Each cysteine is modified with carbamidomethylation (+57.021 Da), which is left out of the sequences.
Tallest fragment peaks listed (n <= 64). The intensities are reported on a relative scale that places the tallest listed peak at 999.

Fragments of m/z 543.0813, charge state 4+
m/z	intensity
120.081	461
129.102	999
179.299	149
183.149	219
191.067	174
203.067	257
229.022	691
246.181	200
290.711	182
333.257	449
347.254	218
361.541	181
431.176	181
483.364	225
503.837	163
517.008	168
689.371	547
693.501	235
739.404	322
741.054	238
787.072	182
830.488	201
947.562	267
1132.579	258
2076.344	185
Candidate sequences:
  KKLLPLVSDEVFIRDVAKV (prob. 90%)
Precursor error: +1.3 ppm | Backbone bonds with an ion: 7 of 18 | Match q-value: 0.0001 | Source protein: Glycogen phosphorylase, brain form (PYGB, P11216) | Residues: 520-538 | Species: Homo sapiens | Measured neutral mass: 2168.296 Da
Ions assigned: immonium F (120.081), b2 2+ (129.102), internal SD (203.067), y2 (246.181), b5 2+ (290.711), b6 2+ (347.254), internal VSDE (431.176), b4 (483.364), y12 2+ (689.371), b6 (693.501), y8 (947.562)

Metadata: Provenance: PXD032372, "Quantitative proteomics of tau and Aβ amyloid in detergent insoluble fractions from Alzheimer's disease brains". Origin (species): Homo sapiens. Sample details: material: frontal cortex; clinical group: Alzheimer's disease. Proteins were proteolysed with Lys-N. Which instrument and fragmentation? Orbitrap Eclipse and HCD.